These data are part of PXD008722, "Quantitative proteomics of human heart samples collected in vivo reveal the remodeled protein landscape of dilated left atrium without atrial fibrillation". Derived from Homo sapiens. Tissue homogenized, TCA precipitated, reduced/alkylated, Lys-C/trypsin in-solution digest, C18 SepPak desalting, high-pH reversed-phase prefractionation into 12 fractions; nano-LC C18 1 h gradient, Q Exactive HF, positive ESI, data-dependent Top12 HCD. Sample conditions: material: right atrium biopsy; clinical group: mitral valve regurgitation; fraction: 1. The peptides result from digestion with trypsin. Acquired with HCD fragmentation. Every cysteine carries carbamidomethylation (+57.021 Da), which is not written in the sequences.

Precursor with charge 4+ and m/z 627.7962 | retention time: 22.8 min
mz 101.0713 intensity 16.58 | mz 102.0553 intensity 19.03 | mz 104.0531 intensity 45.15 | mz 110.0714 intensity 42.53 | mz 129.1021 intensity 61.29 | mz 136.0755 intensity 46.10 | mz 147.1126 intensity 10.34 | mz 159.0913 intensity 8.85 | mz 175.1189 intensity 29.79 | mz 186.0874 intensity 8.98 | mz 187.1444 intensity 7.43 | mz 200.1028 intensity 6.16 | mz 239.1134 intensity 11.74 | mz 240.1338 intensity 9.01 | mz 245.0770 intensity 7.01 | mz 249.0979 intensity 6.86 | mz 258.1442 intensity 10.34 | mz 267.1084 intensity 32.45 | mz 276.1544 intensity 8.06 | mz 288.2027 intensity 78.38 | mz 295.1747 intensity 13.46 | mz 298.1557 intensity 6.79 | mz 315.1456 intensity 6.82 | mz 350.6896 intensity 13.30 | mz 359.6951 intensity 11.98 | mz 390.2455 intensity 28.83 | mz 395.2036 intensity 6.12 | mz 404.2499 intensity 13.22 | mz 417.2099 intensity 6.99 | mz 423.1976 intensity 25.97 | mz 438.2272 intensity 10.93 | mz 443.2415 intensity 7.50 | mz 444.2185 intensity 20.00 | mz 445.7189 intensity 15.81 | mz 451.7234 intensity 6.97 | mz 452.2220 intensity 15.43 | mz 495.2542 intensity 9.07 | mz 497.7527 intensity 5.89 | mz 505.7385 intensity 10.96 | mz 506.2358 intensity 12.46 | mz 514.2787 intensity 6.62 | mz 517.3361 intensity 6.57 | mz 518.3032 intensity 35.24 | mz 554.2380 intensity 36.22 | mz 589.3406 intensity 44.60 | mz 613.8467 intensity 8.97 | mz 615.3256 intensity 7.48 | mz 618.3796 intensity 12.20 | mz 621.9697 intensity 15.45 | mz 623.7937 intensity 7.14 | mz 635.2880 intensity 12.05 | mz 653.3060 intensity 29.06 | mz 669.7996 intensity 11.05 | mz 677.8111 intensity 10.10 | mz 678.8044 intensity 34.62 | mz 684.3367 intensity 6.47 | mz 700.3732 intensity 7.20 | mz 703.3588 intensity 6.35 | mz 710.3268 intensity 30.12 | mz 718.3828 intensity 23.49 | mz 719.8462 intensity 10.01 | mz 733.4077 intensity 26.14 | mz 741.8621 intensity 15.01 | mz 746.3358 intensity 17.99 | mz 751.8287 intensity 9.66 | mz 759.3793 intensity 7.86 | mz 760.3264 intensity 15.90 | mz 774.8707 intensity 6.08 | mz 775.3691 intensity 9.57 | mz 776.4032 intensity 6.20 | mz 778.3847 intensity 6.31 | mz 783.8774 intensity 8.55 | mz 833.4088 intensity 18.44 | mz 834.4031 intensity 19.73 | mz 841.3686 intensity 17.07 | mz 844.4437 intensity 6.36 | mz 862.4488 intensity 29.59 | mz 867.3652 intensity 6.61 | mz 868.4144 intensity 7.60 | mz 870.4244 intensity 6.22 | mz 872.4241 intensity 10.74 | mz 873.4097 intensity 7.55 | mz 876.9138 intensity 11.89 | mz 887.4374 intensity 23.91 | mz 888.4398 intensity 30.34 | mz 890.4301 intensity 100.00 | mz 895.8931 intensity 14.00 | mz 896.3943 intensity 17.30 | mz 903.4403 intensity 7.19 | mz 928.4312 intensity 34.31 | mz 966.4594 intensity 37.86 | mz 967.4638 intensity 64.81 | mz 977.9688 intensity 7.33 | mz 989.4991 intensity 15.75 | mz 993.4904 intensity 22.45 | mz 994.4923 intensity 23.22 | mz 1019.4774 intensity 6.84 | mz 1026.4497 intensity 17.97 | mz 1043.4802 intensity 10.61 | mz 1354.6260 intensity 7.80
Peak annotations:
y1 +R: 175.12
y3 +SK: 390.25
y4 +Q: 518.30
y5 +A: 589.34
y5²⁺: 295.17
y6 +E: 718.38
y6²⁺: 359.70
y6³⁺: 240.13
y7 +D: 833.41
y7²⁺: 417.21
y8 +G: 890.43
y8²⁺: 445.72
y9 +V: 989.50
y9²⁺: 495.25
y12 +DSY: 1354.63
y12²⁺: 677.81
y13²⁺ +K: 741.86
y15²⁺ +GQ: 834.40
y17²⁺ +GM: 928.43
y18²⁺ +V: 977.97
y19²⁺ +M: 1043.48
b2 +HQ(deam): 267.11
b4 +GV: 423.20
b5 +M: 554.24
b6 +V: 653.31
b7 +G: 710.33
b8 +M: 841.37
b10 +GQ: 1026.45
b12²⁺ +KD: 635.29
b13²⁺ +S: 678.80
b17²⁺: 895.89
y6-H2O: 700.37
y6-H2O²⁺: 350.69
y8-H2O: 872.42
y8-NH3: 873.41
b2-H2O: 249.10
b13-H2O²⁺: 669.80
b14-NH3²⁺: 751.83
a2: 239.11
a4: 395.20
internal-GQ: 186.09
internal-AQ: 200.10
internal-DE: 245.08
immonium Q: 101.07
immonium E: 102.06
immonium M: 104.05
immonium H: 110.07
immonium Y: 136.08
b17²⁺ iso1: 896.39
Leading candidate: HQ(deam)GVMVGMGQKDSYVGDEAQSKR
Posterior probability: 0.98
Modified residues: deamidation on Q2; Theoretical neutral mass: 2507.1533 Da; Intensity explained: 56%; Cleavages seen: 18 of 22; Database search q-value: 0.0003; Measured neutral mass: 2507.156 Da; Order not shown by the fragments: H1-Q2, G3-V4, G9-Q10, S21-K22